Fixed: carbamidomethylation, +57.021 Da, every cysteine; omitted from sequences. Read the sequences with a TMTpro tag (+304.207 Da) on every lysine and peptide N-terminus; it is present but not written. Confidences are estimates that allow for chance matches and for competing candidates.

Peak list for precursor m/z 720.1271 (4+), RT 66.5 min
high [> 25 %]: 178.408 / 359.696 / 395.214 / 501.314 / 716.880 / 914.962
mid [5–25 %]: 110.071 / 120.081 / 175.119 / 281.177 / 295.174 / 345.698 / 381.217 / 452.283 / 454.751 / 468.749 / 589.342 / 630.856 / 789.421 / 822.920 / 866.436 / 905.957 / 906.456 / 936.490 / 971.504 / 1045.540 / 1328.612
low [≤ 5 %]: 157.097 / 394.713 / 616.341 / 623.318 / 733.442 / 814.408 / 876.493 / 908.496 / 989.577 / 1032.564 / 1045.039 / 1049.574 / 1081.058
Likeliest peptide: FHEAFIPSPDGDRDIFIDGVVAR (99%)
PTMs: only the fixed ones
Formula: C125[13C]7H198N32[15N]2O38
Theoretical neutral mass: 2876.4782 Da
Protein: DIS3-like exonuclease 2 (DIS3L2, Q8IYB7)
Protein positions: 80-102
Taxon: Homo sapiens
Observed mass: 2876.479 Da
Annotation:
mz,ion
110.071,imm(H)
120.081,imm(F)
157.097,internal GV
175.119,y1
295.174,b2²⁺
359.696,b3²⁺
395.214,b4²⁺
452.283,b1
468.749,b5²⁺
501.314,y5
589.342,b2
616.341,y6
630.856,y11²⁺
716.880,y13²⁺
789.421,b4
814.408,y15-NH3²⁺
822.920,y15²⁺
866.436,y16²⁺
876.493,y8
905.957,y17-H2O²⁺
906.456,y17-NH3²⁺
908.496,a5
914.962,y17²⁺
936.490,b5
971.504,y18²⁺
989.577,y9
1045.039,y19²⁺
1045.540,y19²⁺ iso1
1049.574,b6

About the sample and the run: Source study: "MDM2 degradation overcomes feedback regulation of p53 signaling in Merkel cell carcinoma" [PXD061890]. Material from Homo sapiens was analysed. Proteolysis was carried out with trypsin. MS2 spectra: HCD, acquired on Orbitrap Fusion Lumos.